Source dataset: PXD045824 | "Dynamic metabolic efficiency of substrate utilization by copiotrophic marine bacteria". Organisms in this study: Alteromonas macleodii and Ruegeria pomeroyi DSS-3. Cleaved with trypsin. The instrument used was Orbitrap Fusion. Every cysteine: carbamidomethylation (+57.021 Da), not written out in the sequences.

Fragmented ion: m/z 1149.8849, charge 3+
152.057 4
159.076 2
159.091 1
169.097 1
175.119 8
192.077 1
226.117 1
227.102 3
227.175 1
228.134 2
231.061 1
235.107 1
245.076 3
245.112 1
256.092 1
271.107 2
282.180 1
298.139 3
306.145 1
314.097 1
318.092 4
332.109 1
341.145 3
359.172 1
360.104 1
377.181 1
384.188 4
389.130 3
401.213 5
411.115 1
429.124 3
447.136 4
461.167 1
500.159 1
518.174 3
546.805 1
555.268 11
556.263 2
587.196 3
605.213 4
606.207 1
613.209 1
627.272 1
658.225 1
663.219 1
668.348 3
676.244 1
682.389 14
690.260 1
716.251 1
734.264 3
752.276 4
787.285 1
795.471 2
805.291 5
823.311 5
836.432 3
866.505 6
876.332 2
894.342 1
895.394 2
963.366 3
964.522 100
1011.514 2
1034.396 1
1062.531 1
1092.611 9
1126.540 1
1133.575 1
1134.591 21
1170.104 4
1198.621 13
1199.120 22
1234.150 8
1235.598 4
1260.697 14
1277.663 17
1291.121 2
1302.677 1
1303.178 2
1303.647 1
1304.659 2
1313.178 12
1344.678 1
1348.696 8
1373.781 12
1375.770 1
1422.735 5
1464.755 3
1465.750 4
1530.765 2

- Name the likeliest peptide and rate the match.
  ASDDESFAASAGAPQDPRWDLPAPEALPALPER, probability 99%

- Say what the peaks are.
  * 175.119 = y1
* 401.213 = y3
* 682.389 = y6
* 795.471 = y7
* 866.505 = y8
* 1092.611 = y10
* 546.805 = y10^2
* 1260.697 = y12
* 1373.781 = y13
* 964.522 = y17^2
* 1134.591 = y20^2
* 1170.104 = y21^2
* 1198.621 = y22^2
* 1234.150 = y23^2
* 1277.663 = y24^2
* 1313.178 = y25^2
* 1348.696 = y26^2
* 1465.750 = y28^2
* 159.076 = b2
* 389.130 = b4
* 518.174 = b5
* 605.213 = b6
* 752.276 = b7
* 823.311 = b8
* 894.342 = b9
* 384.188 = y3-NH3
* 1304.659 = y25-NH3^2
* 256.092 = b3-H2O
* 500.159 = b5-H2O
* 587.196 = b6-H2O
* 734.264 = b7-H2O
* 805.291 = b8-H2O
* 876.332 = b9-H2O
* 963.366 = b10-H2O
* 1034.396 = b11-H2O
* 169.097 = AP internal
* 226.117 = PQ internal
* 227.102 = PE internal
* 231.061 = DD internal
* 235.107 = SF internal
* 245.076 = DE internal
* 282.180 = LPA internal
* 298.139 = APE internal
* 306.145 = SFA internal
* 314.097 = DES-H2O internal
* 318.092 = SDD internal
* 332.109 = DES internal
* 341.145 = PQD internal
* 360.104 = DDE internal
* 377.181 = SFAA internal
* 447.136 = SDDE internal
* 555.268 = DPRW internal
* 668.348 = PRWDL internal
* 159.091 = W immonium
* 1199.120 = y22^2 isotope